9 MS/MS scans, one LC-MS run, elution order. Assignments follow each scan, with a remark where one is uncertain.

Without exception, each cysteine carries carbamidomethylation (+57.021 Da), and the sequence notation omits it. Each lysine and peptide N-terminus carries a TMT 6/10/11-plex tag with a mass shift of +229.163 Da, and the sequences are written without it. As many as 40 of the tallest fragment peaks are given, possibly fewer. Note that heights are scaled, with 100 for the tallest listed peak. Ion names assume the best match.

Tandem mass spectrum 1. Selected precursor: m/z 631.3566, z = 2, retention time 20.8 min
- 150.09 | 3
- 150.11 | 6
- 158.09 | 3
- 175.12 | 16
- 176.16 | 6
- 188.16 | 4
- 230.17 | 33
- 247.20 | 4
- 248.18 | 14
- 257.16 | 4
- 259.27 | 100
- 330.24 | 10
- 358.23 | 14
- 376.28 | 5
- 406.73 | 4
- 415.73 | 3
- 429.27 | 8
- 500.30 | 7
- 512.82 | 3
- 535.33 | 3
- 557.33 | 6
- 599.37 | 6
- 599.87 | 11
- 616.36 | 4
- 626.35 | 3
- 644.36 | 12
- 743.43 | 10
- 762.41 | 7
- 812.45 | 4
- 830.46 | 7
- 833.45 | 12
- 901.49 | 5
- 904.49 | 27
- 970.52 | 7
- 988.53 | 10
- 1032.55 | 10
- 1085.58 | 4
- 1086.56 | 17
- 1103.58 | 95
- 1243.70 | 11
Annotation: [(230.17, "intact tag"), (904.49, "y10"), (175.12, "y1"), (358.23, "b1"), (644.36, "b5"), (833.45, "y9"), (743.43, "b6"), (330.24, "a1"), (988.53, "b9"), (429.27, "b2"), (830.46, "b7"), (970.52, "b9-18"), (762.41, "y8"), (500.30, "b3"), (557.33, "b4"), (901.49, "b8"), (812.45, "b7-18"), (616.36, "a5"), (257.16, "y2-17"), (626.35, "b5-18"), (158.09, "y1-17")]
Leading candidate: QAAGSVSASVR
Confidence in the match: 99%
Cleavages seen: 10 of 10
Protein's organism: Bacillus subtilis
Observed mass: 1260.699 Da
Residues whose order the peaks leave open: none

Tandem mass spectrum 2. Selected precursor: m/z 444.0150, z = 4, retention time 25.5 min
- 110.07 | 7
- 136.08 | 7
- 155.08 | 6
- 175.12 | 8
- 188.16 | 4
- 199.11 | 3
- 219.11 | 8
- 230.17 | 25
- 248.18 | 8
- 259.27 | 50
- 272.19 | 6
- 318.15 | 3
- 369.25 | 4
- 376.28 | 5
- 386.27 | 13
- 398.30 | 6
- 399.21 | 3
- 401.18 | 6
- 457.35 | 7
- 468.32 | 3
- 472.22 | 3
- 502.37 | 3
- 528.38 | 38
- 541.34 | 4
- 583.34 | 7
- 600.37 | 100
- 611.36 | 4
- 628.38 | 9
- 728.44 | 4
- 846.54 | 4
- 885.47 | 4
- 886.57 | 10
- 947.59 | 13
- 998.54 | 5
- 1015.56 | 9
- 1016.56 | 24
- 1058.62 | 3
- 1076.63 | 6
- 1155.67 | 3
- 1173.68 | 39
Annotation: [(600.37, "b3"), (1173.68, "y9"), (230.17, "intact tag"), (947.59, "y7"), (386.27, "b1"), (175.12, "y1"), (583.34, "b3-17"), (457.35, "a2"), (1076.63, "y8"), (846.54, "y6"), (1058.62, "y8-18"), (468.32, "b2-17"), (1155.67, "y9-18")]
Leading candidate: RVDPETGKVTGR
Confidence in the match: 99%
Cleavages seen: 6 of 11
Protein's organism: Bacillus subtilis
Observed mass: 1772.031 Da
Residues whose order the peaks leave open: V2-D3, G7-G11

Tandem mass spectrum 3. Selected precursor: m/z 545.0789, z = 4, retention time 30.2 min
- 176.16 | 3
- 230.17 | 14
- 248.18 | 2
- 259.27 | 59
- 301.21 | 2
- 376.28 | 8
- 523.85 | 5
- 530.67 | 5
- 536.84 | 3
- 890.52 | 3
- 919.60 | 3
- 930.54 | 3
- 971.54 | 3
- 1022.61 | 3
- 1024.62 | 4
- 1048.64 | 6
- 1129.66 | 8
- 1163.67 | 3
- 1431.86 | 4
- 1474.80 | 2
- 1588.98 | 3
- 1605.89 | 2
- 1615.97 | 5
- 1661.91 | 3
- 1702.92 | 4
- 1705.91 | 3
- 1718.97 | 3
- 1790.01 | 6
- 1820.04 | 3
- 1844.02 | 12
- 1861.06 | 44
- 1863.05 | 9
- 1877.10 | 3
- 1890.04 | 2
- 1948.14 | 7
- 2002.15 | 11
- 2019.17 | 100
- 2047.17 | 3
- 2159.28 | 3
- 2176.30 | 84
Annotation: [(230.17, "intact tag"), (1129.66, "b6"), (376.28, "y1"), (1048.64, "y5"), (1877.10, "y10"), (919.60, "y4"), (930.54, "y10-17^2"), (1163.67, "y6"), (301.21, "b1")]
Leading candidate: ALNKEDEGKEK
Confidence in the match: 90%
Cleavages seen: 5 of 10
Protein's organism: Bacillus subtilis
Observed mass: 2176.286 Da
Residues whose order the peaks leave open: L2-E5, G8-E10

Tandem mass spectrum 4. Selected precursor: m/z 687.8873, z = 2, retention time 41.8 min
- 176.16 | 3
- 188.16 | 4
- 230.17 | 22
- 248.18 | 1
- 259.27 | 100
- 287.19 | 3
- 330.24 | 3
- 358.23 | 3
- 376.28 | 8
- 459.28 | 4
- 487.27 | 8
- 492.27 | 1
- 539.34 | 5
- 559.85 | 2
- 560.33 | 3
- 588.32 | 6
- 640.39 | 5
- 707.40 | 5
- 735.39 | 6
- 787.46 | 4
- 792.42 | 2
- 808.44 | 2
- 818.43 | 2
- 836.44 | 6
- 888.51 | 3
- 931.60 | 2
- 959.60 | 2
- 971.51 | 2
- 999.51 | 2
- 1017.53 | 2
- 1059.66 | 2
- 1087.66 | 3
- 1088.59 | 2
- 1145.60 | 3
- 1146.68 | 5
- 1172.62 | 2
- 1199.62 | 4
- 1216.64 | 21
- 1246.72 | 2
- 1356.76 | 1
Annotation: [(230.17, "intact tag"), (487.27, "b3"), (376.28, "y1"), (588.32, "b4"), (735.39, "b5"), (836.44, "b6"), (539.34, "y2"), (640.39, "y3"), (707.40, "a5"), (787.46, "y4"), (459.28, "a3"), (287.19, "b1"), (330.24, "a2"), (358.23, "b2"), (888.51, "y5"), (560.33, "a4"), (818.43, "b6-18"), (808.44, "a6"), (1088.59, "y7"), (971.51, "a7"), (999.51, "b7")]
Leading candidate: GAETFTYK
Confidence in the match: 99%
Cleavages seen: 7 of 7
Protein's organism: Bacillus subtilis
Observed mass: 1373.760 Da
Residues whose order the peaks leave open: none

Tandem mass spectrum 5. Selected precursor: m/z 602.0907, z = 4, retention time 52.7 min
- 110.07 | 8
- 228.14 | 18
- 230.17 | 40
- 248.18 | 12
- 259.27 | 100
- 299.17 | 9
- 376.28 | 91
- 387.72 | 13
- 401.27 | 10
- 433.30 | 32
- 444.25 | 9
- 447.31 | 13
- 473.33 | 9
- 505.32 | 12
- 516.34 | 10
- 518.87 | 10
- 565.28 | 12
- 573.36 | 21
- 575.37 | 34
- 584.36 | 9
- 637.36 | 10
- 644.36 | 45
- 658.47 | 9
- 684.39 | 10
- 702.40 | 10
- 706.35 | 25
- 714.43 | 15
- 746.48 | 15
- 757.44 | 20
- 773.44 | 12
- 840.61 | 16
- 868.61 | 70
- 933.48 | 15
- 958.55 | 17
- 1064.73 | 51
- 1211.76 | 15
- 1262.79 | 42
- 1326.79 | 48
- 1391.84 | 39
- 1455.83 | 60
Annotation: [(376.28, "y1"), (868.61, "b4"), (1455.83, "b9"), (1064.73, "b6"), (1326.79, "b8"), (1262.79, "b8-64"), (230.17, "intact tag"), (1391.84, "b9-64"), (433.30, "y2"), (573.36, "y4-64"), (840.61, "a4"), (1211.76, "b7"), (773.44, "y6-64"), (516.34, "y3-64"), (637.36, "y4"), (702.40, "y5-64"), (658.47, "b2")]
Leading candidate: KAPLPVM[+15.9949]DEIAEGM[+15.9949]GK
Confidence in the match: 99%
Cleavages seen: 9 of 15
Protein's organism: Bacillus subtilis
Observed mass: 2404.334 Da
Residues whose order the peaks leave open: K1-A2, P3-L4, P5-V6, I10-E12, G13-M14

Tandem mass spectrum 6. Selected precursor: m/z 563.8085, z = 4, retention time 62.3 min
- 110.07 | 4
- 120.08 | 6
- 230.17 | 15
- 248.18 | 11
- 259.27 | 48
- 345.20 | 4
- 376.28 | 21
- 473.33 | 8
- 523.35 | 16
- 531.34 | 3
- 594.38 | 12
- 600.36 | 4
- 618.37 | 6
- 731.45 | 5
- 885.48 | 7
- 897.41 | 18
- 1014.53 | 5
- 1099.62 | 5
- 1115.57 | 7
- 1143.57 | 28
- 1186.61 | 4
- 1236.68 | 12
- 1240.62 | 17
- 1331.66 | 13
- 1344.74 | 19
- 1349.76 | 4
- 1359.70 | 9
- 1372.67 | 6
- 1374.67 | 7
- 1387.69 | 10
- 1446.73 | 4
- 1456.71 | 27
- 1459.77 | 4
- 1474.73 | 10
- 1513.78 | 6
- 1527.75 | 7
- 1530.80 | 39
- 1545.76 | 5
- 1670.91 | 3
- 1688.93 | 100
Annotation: [(897.41, "y7"), (230.17, "intact tag"), (618.37, "b4"), (731.45, "b5"), (600.36, "b4-18"), (110.07, "Imm-H"), (531.34, "b3")]
Leading candidate: TLSSIIGVQQVPEEETHR
Confidence in the match: 60%
Observed mass: 2251.205 Da

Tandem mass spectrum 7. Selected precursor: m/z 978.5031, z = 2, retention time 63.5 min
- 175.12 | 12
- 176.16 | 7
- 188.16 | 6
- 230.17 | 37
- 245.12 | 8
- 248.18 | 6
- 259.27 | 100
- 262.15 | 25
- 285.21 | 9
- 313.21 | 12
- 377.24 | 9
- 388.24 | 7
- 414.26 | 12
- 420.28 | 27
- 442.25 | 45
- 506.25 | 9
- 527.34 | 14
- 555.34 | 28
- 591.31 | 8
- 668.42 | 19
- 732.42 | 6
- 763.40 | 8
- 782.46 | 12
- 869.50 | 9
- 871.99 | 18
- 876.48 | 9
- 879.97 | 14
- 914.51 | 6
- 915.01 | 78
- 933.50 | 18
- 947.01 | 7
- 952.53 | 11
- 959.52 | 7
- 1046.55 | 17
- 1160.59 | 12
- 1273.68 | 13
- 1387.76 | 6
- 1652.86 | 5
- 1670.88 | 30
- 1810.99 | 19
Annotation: [(442.25, "b2-64"), (230.17, "intact tag"), (555.34, "b3-64"), (262.15, "y2"), (668.42, "b4-64"), (933.50, "b6"), (1046.55, "y10-64"), (1273.68, "y12-64"), (175.12, "y1"), (1160.59, "y11-64"), (782.46, "b5-64"), (876.48, "y8"), (869.50, "b6-64"), (506.25, "b2"), (763.40, "y7"), (591.31, "y5"), (245.12, "y2-17"), (959.52, "y9-64"), (732.42, "b4")]
Leading candidate: M[+15.9949]EILNSM[+15.9949]LATLSESR
Confidence in the match: 90%
Cleavages seen: 8 of 14
Protein's organism: Bacillus subtilis
Observed mass: 1954.992 Da
Residues whose order the peaks leave open: M1-E2, N5-S6, A9-T10, L11-E13

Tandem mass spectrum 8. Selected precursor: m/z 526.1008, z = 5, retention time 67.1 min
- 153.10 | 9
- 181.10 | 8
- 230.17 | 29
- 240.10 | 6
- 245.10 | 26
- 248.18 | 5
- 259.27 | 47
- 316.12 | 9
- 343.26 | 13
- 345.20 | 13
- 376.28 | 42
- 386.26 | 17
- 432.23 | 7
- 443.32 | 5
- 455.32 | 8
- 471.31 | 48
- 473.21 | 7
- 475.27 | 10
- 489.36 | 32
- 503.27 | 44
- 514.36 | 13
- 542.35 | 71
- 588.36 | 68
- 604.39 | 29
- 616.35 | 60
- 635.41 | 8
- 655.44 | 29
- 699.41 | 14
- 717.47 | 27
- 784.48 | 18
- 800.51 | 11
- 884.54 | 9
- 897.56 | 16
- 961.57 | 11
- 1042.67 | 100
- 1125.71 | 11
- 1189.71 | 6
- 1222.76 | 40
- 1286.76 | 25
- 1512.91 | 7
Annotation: [(1042.67, "y5"), (542.35, "b3"), (588.36, "y3"), (471.31, "b2"), (376.28, "y1"), (1222.76, "y7-64"), (655.44, "b4"), (230.17, "intact tag"), (245.10, "int. PM[+15.9949]"), (1286.76, "y7"), (784.48, "b5"), (699.41, "int. PM[+15.9949]PK"), (514.36, "a3"), (343.26, "b1"), (1125.71, "y6-64"), (316.12, "int. AED"), (455.32, "int. PK"), (473.21, "int. DLPM[+15.9949]"), (1189.71, "y6"), (443.32, "a2")]
Leading candidate: LQALEQAEDLPM[+15.9949]PKPDK
Confidence in the match: 99%
Cleavages seen: 10 of 16
Protein's organism: Bacillus subtilis
Observed mass: 2625.468 Da
Residues whose order the peaks leave open: Q6-L10, P13-K14, P15-D16

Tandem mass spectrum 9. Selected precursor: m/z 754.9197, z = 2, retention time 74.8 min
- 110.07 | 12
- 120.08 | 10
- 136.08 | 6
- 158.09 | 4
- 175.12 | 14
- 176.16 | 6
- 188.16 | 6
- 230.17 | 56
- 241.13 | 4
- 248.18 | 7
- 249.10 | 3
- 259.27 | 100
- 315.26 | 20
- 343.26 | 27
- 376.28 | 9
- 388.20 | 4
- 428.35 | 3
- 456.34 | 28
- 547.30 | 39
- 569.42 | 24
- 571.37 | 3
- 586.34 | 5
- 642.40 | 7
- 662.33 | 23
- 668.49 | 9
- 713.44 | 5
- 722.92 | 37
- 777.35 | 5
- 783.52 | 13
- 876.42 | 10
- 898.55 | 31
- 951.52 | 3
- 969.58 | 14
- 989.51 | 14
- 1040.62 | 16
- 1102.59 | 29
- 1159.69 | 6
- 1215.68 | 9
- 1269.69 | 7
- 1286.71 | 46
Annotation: [(230.17, "intact tag"), (547.30, "y5-64"), (722.92, "parent-64^2"), (898.55, "b6"), (1102.59, "y10-64"), (456.34, "b2"), (343.26, "b1"), (569.42, "b3"), (662.33, "y6-64"), (315.26, "a1"), (1040.62, "b8"), (969.58, "b7"), (175.12, "y1"), (989.51, "y9-64"), (783.52, "b5"), (876.42, "y8-64"), (120.08, "Imm-F"), (668.49, "b4"), (777.35, "y7-64"), (158.09, "y1-17"), (428.35, "a2")]
Leading candidate: ILIVDDAAFM[+15.9949]R
Confidence in the match: 99%
Cleavages seen: 9 of 10
Protein's organism: Bacillus subtilis
Observed mass: 1507.825 Da
Residues whose order the peaks leave open: F9-M10

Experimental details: Taxon: Bacillus subtilis PY79. Recorded for this sample: strain: PY79; material: mature spores; extract: high pH reversed-phase peptide fraction; fraction: 4. Protein digestion was performed with trypsin. Mass spectrometer: Orbitrap Fusion.